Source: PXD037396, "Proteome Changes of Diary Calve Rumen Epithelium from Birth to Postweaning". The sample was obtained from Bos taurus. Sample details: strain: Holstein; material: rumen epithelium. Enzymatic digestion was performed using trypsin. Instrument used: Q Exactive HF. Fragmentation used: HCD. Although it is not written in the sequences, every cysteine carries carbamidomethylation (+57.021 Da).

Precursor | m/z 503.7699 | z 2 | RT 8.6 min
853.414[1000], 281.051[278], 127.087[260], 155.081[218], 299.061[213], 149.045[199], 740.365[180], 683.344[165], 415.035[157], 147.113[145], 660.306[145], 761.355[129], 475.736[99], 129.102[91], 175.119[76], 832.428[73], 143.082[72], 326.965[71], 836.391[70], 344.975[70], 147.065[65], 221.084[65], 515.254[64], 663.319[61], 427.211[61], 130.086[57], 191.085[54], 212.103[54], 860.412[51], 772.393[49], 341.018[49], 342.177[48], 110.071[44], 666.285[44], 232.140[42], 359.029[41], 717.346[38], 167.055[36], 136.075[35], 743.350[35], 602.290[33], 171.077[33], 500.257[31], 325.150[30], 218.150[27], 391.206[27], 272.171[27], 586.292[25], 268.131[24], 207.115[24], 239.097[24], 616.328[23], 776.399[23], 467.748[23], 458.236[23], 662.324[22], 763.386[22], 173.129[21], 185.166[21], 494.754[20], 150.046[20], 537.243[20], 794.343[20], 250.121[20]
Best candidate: AYRPGDTVK [90%]
Modified residues: none
Elemental formula: C44H71N13O14
Precursor error: +0.9 ppm
Bond coverage: 4 of 8
Residues whose order the peaks leave open: A1-R3, P4-D6
Labelled peaks:
129.102: y1-H2O
130.086: y1-NH3
136.075: Y immonium
147.113: y1
207.115: a2
391.206: b3
494.754: prec-H2O 2+
616.328: y6
660.306: b6
743.350: b7-H2O
761.355: b7
832.428: a8
860.412: b8